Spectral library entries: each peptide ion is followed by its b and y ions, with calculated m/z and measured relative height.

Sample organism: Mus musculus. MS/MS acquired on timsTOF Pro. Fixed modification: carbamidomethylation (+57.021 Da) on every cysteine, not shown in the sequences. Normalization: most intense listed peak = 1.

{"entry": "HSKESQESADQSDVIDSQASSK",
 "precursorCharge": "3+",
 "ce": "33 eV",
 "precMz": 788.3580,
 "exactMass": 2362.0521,
 "productMz": [321.177,392.214,457.204,492.723,550.236,568.775,607.305,614.265,632.804,657.781,697.326,715.295,722.332,764.829,821.371,826.369,835.416,878.885,934.484,984.438,986.430,1021.948,1049.511,1069.988,1099.465],
 "intensity": [0.227,0.259,0.338,0.431,1.000,0.273,0.269,0.644,0.042,0.912,0.310,0.231,0.255,0.403,0.333,0.130,0.282,0.125,0.125,0.208,0.176,0.250,0.245,0.181,0.125],
 "label": ["y3","y4","b8 2+","b9 2+","b10 2+","y11 2+","y6","b11 2+","y12 2+","b12 2+","b6","b13 2+","y7","b14 2+","b15 2+","b7","y8","b16 2+","y9","b9","b18 2+","b19 2+","y10","y20 2+","b10"]}

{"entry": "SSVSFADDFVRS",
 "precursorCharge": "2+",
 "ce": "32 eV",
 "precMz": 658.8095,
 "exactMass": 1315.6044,
 "productMz": [361.172,361.219,508.240,508.288,579.277,623.315,738.342,809.379,956.400,956.447,1043.479],
 "intensity": [0.437,0.655,0.706,0.916,0.555,0.471,1.000,0.613,0.395,0.286,0.420],
 "label": ["b4","y3","b5","y4","b6","y5","y6","y7","b9","y8","y9"]}

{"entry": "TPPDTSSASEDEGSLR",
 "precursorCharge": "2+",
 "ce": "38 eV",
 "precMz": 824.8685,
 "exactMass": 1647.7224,
 "productMz": [296.160,411.187,432.257,512.235,599.267,676.326,757.336,805.369,892.401,963.438,1050.470],
 "intensity": [1.000,0.300,0.483,0.817,0.967,0.833,0.967,0.700,0.500,0.317,0.633],
 "label": ["b3","b4","y4","b5","b6","y6","b8","y7","y8","y9","y10"]}

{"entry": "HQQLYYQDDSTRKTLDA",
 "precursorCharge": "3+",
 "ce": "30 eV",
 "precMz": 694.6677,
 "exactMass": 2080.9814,
 "productMz": [507.267,547.309,561.275,670.331,706.836,788.368,804.457,833.394,908.939,961.453,972.969,1006.516,1076.480],
 "intensity": [0.490,0.450,0.810,0.600,0.680,1.000,0.420,0.260,0.640,0.430,0.540,0.510,0.240],
 "label": ["b4","y5","y10 2+","b5","y12 2+","y13 2+","y7","b6","y15 2+","b7","y16 2+","y9","b8"]}

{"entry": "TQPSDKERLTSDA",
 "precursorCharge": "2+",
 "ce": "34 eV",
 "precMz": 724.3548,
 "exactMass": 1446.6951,
 "productMz": [529.225,662.347,791.389,919.484,942.464,1034.511],
 "intensity": [1.000,0.952,0.807,0.807,0.339,0.677],
 "label": ["b5","y6","y7","y8","b8","y9"]}

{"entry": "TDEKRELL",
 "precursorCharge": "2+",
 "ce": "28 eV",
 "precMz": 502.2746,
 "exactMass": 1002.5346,
 "productMz": [346.124,530.330,630.321,658.425,759.363,787.467,872.447,902.494],
 "intensity": [0.769,0.615,0.394,0.933,0.298,1.000,0.664,0.539],
 "label": ["b3","y4","b5","y5","b6","y6","b7","y7"]}